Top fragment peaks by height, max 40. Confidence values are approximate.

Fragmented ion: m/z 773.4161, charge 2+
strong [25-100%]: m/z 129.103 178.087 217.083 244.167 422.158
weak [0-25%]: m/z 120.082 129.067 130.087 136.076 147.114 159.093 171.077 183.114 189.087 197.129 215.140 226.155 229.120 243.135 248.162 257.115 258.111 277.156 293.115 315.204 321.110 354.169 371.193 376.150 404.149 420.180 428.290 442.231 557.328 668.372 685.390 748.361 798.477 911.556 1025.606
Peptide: [Acetyl]-TDYVNLIQELAPK (high)
Modified residues: acetylation on the N-terminus | Elemental formula: C70H112N16O23 | Calculated mass: 1544.8086 Da | Share of listed intensity explained: 59% | Cleavages seen: 10 of 12 | Order not shown by the fragments: T1-Y3
Fragment annotation: 244.167 y_2, 422.158 b_3, 129.103 y_1-H2O, 315.204 y_3, 136.076 Imm-Y, 798.477 y_7, 147.114 y_1, 215.140 int EL-CO, 226.155 y_2-H2O, 1025.606 y_9, 685.390 y_6, 130.087 y_1-NH3, 442.231 int QELA, 258.111 int QE, 428.290 y_4, 371.193 int IQE, 911.556 y_8, 243.135 int EL, 404.149 b_3-H2O, 668.372 y_6-NH3, 748.361 b_6, 557.328 y_5

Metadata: The specimen is from Homo sapiens. Protease used: trypsin. The experiment used HCD for fragmentation.